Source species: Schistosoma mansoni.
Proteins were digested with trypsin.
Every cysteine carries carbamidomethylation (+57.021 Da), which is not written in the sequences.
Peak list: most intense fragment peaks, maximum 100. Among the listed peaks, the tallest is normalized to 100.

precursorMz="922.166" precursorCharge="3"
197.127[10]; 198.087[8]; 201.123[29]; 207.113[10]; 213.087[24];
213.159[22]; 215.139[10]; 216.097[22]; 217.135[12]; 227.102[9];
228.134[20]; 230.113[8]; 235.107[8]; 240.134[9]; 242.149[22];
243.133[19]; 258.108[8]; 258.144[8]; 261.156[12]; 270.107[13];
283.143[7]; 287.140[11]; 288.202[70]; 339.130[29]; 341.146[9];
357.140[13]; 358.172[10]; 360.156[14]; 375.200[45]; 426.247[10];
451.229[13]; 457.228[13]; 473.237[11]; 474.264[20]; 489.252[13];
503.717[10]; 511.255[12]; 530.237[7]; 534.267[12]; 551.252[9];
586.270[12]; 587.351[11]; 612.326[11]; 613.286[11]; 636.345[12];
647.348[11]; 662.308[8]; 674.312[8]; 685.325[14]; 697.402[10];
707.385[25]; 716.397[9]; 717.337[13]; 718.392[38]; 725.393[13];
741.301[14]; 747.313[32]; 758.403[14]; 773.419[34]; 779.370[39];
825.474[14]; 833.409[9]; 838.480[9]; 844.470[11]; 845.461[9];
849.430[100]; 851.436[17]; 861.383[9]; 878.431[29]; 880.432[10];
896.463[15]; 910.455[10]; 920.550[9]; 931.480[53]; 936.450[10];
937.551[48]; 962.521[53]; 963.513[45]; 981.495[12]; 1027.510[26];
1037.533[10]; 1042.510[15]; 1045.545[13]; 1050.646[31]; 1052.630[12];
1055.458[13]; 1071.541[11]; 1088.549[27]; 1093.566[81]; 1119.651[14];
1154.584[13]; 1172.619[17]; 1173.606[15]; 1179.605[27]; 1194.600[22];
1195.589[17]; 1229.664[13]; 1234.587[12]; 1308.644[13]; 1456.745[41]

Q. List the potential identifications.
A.
1) LPGWLGTLVISPDGSVLQSAGELVNNK (secure, 99%)

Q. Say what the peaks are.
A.
internal SAG-H2O	198.087
internal SAG	216.097
internal AGE	258.108
y2	261.156
internal PDG	270.107
internal SPDG	357.140
y3-NH3	358.172
y3	375.200
y4	474.264
y5	587.351
y12 2+	636.345
a7	697.402
b7-H2O	707.385
y6	716.397
b7	725.393
y7	773.419
b8	838.480
y17-NH3 2+	849.430
y9	931.480
b9	937.551
y10-NH3	1042.510
b10	1050.646
b11-H2O	1119.651
y11	1172.619

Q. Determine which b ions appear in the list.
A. b7, b8, b9 and b10.

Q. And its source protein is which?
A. Late endosomal/lysosomal adaptor and MAPK and MTOR activator 4 (G4V5W4), residues 19 to 45.